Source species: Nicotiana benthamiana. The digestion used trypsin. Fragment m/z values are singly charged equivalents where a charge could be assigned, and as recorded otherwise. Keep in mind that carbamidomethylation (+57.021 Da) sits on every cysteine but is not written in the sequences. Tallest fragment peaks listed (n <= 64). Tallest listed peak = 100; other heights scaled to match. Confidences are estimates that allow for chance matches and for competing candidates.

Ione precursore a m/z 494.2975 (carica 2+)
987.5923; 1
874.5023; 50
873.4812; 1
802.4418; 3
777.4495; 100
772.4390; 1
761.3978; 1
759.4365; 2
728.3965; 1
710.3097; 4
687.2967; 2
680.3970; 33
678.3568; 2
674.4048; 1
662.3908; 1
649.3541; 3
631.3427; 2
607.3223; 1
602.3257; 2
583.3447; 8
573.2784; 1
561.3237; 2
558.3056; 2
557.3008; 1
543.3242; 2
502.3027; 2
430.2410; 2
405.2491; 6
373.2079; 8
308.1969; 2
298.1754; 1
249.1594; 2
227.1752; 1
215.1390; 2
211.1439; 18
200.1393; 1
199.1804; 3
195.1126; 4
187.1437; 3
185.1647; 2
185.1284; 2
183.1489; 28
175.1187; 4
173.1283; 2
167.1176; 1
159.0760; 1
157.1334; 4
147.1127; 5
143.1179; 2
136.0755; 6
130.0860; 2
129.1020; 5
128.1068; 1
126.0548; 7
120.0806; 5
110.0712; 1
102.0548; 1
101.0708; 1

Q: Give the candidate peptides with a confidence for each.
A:
1. LPPPPLPEK (prob. 99%)

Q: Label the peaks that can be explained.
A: imm(E) 102.0548; y1-H2O 129.1020; y1-NH3 130.0860; y1 147.1127; internal PP-CO 167.1176; a2 183.1489; internal PP 195.1126; b2 211.1439; b3 308.1969; y3 373.2079; b4 405.2491; b5 502.3027; y5 583.3447; internal PPPLPE 631.3427; y6-H2O 662.3908; y6 680.3970; y7-H2O 759.4365; y7 777.4495; y8 874.5023; precursor 987.5923